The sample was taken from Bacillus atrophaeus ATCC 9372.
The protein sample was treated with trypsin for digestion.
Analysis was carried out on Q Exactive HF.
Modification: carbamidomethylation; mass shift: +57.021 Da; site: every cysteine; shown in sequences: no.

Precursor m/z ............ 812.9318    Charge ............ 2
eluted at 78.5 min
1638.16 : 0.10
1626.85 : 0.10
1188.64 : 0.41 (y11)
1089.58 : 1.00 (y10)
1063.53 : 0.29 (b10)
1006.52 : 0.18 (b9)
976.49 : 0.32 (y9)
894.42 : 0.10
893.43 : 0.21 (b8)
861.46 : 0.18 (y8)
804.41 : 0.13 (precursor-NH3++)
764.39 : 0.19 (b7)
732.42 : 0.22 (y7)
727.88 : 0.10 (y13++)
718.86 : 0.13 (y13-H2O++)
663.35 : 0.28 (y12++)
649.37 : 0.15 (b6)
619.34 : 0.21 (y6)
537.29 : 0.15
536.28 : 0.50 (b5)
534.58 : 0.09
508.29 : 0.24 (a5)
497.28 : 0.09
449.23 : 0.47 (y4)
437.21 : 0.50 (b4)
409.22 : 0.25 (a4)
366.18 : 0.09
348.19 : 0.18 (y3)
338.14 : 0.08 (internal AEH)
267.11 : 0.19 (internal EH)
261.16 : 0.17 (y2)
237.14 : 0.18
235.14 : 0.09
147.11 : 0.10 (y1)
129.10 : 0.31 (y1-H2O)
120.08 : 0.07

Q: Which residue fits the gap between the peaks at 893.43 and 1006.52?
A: The residue mass of leucine or isoleucine (L/I) is 113.08, which matches the gap of 113.09.

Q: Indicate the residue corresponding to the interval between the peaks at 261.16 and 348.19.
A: Measured gap 87.03 versus residue mass 87.03: a match to serine (S).

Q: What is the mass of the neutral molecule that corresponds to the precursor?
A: 1623.849 Da, from (m/z − 1.00728) × 2.

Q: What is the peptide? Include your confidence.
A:
1. VAEHVLDEIGITSNK (prob. 0.99)

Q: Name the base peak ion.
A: The peak at m/z 1089.58 is y10: the last 10 residues (LDEIGITSNK), charge 1+.

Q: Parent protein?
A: Serine hydroxymethyltransferase (glyA, A0ABM5M243), residues 326 to 340.

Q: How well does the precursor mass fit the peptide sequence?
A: The error is +1.4 ppm relative to the theoretical m/z of 812.9307.

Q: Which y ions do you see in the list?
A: y1, y2, y3, y4, y6, y7, y8, y9, y10, y11, y12 and y13.